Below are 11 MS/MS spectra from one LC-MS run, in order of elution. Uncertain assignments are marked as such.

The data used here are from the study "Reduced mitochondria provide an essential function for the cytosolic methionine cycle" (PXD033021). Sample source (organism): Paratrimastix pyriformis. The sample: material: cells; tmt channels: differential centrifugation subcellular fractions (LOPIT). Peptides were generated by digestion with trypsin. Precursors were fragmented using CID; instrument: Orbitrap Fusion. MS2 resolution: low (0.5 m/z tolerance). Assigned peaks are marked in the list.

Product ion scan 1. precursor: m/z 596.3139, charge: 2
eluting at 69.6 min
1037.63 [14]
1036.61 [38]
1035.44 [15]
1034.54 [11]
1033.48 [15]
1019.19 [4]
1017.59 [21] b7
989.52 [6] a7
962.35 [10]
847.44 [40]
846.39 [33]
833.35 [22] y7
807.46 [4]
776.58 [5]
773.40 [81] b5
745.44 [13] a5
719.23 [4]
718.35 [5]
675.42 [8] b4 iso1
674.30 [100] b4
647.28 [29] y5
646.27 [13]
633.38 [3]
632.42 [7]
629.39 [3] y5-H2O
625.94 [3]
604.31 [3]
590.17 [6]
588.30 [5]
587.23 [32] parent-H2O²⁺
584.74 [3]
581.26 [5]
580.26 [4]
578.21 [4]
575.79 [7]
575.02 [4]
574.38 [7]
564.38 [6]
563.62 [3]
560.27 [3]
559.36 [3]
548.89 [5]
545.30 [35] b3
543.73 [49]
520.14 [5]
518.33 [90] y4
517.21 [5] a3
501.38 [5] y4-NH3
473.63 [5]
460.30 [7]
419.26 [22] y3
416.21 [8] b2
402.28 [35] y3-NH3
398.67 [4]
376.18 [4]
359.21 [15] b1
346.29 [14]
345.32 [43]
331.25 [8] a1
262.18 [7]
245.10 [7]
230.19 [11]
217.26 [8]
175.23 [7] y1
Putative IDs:
#1 (+229.16)-EGEEVPFR 95%
Monoisotopic mass: 1190.6134 Da
Bond coverage: 6 of 7
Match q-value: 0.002

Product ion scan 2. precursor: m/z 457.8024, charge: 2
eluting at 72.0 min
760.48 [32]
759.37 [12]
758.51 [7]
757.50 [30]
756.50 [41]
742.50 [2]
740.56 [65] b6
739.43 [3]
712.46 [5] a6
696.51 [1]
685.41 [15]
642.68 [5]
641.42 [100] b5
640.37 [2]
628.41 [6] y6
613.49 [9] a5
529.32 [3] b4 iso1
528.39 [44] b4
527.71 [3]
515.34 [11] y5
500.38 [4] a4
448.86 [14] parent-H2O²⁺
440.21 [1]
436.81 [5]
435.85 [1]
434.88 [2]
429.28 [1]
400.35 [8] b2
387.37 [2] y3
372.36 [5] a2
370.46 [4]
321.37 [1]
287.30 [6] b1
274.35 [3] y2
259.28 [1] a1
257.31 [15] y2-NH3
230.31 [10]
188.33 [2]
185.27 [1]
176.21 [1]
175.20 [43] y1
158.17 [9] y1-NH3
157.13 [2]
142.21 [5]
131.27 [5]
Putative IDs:
#1 (+229.16)-GLGAIVR 80%

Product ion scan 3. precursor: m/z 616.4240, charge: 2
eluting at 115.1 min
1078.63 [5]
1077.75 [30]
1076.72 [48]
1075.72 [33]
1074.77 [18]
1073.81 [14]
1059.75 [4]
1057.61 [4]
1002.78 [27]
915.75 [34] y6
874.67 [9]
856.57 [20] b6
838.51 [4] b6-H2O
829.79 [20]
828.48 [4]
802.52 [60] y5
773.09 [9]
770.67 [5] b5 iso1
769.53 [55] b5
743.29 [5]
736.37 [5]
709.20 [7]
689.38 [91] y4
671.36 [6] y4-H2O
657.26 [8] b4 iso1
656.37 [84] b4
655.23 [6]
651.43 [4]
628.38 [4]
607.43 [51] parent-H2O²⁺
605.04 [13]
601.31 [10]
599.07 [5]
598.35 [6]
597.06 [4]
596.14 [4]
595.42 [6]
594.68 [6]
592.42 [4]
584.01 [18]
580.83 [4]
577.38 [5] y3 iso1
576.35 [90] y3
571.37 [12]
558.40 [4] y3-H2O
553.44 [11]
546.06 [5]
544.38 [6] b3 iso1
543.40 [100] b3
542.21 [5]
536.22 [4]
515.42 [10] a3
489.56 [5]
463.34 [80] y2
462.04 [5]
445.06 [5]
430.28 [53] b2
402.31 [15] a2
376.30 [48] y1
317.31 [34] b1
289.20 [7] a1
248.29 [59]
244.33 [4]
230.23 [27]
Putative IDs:
#1 (+229.16)-SLLLLSK(+229.16) 95%
Monoisotopic mass: 1230.8317 Da
Bond coverage: 6 of 6
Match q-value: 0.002

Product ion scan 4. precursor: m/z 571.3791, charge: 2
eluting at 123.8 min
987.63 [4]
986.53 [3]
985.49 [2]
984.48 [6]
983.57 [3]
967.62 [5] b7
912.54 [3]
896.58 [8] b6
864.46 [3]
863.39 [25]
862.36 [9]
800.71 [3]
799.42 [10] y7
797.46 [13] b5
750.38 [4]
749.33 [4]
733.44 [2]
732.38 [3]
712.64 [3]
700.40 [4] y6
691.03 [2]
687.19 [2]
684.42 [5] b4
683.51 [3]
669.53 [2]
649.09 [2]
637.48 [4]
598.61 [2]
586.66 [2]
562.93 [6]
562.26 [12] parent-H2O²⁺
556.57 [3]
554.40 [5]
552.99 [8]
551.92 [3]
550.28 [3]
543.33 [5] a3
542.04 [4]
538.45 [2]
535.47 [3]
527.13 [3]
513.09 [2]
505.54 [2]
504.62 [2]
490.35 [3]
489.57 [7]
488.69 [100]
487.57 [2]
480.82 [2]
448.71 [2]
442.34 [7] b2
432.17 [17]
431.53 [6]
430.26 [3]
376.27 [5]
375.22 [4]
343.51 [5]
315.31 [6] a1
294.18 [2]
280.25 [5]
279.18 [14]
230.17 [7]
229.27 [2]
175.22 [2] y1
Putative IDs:
#1 (+229.16)-LVELLVAR 80%

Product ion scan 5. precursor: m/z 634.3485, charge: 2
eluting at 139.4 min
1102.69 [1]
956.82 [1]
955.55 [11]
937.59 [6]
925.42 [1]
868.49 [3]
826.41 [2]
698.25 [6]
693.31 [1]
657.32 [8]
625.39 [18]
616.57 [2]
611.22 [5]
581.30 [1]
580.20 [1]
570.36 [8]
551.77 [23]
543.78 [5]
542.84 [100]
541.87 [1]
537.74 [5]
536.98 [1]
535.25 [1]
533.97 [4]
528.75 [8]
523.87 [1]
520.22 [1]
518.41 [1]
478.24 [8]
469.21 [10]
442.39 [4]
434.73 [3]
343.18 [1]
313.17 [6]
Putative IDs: no confident match

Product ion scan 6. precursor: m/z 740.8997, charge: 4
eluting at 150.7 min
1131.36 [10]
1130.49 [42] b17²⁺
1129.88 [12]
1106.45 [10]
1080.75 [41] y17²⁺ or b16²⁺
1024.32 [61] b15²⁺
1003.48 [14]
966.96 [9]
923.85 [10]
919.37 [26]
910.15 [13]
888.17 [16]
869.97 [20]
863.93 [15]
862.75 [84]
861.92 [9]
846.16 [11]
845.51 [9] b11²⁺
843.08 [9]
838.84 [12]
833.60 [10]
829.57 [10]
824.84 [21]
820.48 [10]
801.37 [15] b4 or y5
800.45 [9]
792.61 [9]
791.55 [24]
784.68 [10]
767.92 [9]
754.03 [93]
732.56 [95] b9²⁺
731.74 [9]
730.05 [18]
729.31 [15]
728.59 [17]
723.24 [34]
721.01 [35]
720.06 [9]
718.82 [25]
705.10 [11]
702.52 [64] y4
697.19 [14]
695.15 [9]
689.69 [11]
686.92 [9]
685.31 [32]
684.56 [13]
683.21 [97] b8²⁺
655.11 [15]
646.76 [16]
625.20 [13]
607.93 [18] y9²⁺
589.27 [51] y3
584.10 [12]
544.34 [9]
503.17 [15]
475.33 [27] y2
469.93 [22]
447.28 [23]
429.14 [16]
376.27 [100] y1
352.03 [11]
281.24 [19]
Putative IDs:
#1 (+229.16)-TWHFWYVDVPEGANDLVINVK(+229.16) 99%
Monoisotopic mass: 2959.5638 Da
Bond coverage: 9 of 20
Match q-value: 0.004

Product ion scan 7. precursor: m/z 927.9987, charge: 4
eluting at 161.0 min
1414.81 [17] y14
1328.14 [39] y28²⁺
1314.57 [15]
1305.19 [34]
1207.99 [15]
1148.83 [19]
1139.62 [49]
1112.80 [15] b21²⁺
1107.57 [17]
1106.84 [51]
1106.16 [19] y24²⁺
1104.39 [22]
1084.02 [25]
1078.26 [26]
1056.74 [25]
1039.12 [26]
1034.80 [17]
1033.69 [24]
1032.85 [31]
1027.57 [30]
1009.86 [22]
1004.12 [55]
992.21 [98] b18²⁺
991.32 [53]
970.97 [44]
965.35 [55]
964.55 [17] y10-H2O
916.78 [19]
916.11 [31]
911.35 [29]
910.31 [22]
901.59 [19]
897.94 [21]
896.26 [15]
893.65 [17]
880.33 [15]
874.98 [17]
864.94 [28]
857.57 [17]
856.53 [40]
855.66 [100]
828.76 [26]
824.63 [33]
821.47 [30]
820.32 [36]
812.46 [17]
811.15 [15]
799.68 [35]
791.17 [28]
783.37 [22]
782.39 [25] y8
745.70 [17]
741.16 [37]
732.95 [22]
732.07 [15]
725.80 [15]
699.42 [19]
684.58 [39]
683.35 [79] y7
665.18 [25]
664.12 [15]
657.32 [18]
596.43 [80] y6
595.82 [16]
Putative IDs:
#1 (+229.16)-ILSGNEPDLQTTGTAPSAGALAPSFTSLVSPLGGPR 90%
Monoisotopic mass: 3707.9573 Da
Bond coverage: 8 of 35
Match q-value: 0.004

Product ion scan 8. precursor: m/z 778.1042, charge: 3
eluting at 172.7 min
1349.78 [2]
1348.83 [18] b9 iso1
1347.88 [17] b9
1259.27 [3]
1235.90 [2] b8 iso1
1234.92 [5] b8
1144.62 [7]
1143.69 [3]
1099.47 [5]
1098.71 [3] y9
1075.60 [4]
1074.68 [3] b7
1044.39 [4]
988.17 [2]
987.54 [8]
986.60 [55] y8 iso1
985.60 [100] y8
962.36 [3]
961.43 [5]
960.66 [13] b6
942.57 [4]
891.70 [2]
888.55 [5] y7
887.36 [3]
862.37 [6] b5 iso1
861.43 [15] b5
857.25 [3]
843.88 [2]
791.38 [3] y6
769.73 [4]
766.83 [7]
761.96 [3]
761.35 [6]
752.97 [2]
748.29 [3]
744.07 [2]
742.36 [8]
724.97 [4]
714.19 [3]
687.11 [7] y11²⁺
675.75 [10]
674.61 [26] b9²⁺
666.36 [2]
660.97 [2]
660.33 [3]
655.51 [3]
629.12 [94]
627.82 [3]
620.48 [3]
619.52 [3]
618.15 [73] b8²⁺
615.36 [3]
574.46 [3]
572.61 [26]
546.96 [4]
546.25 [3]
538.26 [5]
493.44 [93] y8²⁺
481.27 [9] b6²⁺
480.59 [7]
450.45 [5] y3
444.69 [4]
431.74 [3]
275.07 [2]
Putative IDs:
#1 (+229.16)-LYELLVNC(+57.02)IPPEVIFQR 98%
Monoisotopic mass: 2331.2864 Da
Bond coverage: 8 of 16
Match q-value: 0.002

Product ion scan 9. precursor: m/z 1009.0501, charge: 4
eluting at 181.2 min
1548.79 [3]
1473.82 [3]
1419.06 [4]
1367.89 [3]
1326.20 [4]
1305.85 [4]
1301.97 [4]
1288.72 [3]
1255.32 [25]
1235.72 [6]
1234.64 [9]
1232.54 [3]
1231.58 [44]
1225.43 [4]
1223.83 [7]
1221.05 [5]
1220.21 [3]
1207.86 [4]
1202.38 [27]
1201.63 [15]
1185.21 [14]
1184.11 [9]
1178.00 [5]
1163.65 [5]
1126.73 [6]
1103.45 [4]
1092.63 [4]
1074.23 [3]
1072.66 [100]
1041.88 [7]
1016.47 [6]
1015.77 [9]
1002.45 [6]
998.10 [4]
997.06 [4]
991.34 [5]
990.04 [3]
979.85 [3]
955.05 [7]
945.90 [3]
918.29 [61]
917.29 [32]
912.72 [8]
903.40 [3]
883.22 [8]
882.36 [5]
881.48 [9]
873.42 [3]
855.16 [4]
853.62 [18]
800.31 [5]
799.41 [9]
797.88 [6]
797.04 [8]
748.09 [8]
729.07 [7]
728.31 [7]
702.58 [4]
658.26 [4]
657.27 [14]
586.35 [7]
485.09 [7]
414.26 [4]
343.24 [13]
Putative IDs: unassigned

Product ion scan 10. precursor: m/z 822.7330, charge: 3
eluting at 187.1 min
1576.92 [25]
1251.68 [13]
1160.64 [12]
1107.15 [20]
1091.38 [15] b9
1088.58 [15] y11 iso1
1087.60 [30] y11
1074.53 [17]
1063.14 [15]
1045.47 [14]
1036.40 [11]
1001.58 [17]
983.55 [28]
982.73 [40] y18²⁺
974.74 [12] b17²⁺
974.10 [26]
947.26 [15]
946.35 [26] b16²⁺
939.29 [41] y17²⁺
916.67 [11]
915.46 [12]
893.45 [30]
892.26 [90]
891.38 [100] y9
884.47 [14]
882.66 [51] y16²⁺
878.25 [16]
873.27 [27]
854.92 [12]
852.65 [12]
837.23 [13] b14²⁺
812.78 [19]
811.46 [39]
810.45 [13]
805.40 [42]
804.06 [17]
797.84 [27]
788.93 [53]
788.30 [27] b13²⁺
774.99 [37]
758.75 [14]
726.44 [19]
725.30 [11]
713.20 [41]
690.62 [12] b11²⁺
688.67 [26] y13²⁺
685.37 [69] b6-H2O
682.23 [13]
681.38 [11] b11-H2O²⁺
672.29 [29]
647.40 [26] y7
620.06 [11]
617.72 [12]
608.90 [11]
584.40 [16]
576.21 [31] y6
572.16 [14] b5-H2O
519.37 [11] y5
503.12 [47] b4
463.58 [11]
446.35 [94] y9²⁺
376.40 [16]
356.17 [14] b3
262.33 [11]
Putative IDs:
#1 (+42.01)-AELFSLDC(+57.02)LC(+57.02)QPVPFAGSSLGR 99%
Monoisotopic mass: 2465.1719 Da
Bond coverage: 11 of 21
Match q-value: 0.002

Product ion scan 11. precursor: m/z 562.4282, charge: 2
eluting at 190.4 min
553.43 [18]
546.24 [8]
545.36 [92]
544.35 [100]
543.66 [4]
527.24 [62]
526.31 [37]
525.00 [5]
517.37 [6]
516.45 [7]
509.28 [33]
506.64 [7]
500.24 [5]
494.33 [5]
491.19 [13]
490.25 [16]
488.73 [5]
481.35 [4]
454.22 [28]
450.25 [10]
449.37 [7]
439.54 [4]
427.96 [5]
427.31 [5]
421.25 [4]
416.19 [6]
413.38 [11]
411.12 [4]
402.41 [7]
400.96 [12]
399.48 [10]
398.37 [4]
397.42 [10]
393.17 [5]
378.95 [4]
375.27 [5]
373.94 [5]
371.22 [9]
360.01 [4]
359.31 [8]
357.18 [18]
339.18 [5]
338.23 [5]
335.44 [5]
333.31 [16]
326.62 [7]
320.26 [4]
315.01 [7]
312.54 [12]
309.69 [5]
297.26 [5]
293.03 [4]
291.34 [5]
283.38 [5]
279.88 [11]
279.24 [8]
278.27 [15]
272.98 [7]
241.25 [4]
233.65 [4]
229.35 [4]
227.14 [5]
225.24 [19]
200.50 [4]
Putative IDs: unidentified